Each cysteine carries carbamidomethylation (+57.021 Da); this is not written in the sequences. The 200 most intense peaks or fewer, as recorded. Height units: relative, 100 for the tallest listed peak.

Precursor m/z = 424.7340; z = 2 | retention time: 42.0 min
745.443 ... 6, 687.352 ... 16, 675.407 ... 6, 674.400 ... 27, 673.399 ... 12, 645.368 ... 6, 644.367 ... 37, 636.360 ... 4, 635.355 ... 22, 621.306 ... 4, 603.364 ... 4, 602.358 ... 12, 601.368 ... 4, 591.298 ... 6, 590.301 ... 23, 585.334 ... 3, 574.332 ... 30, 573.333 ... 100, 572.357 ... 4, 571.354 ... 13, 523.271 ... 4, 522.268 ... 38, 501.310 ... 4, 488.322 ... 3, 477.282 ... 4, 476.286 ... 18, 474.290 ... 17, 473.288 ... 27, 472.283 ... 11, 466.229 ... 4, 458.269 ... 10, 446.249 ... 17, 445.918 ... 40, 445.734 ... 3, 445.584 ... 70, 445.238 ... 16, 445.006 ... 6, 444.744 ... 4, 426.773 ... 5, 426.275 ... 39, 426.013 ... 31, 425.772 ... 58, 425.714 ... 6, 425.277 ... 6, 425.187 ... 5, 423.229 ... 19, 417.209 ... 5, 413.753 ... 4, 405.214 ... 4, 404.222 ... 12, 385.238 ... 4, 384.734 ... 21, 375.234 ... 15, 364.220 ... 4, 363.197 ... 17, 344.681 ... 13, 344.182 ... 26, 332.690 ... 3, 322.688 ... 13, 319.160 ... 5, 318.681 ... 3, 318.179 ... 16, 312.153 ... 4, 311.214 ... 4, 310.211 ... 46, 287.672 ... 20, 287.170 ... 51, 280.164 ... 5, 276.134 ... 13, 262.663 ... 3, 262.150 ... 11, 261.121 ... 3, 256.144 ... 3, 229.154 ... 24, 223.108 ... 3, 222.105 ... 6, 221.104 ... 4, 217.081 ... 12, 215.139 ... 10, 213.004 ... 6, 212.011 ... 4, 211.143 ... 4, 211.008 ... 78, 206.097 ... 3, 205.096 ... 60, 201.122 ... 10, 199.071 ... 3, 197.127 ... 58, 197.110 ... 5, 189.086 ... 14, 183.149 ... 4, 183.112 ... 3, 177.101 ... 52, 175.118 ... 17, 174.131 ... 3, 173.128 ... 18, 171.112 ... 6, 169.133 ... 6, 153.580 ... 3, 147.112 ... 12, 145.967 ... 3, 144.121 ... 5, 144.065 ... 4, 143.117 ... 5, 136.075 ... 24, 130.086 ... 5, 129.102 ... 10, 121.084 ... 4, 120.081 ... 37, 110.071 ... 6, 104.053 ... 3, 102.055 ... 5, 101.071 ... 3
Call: GFAPLTSR (confidence 0.99)
Modified residues: none
Molecular formula: C38H61N11O11
Theoretical neutral mass: 847.4552 Da
Backbone bonds with an ion: 6 of 7
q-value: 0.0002
Observed mass: 847.453 Da
Order not fixed by the main ion series: G1-F2
Fragment annotation:
120.081,immonium F
121.084,immonium F isotope
175.118,y1
177.101,a2
205.096,b2
262.150,y2
276.134,b3
287.170,y5 2+
287.672,y5 2+ isotope
322.688,y6 2+
363.197,y3
458.269,y4-H2O
476.286,y4
573.333,y5
574.332,y5 isotope
644.367,y6
645.368,y6 isotope

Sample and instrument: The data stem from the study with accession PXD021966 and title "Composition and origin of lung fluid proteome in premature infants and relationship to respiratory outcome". Sample origin: Homo sapiens. Experimental condition: material: tracheal aspirate; clinical group: intubated premature infant with lung injury. Digestion enzyme: trypsin. The mass spectrometer used was Q Exactive, with HCD as the fragmentation method.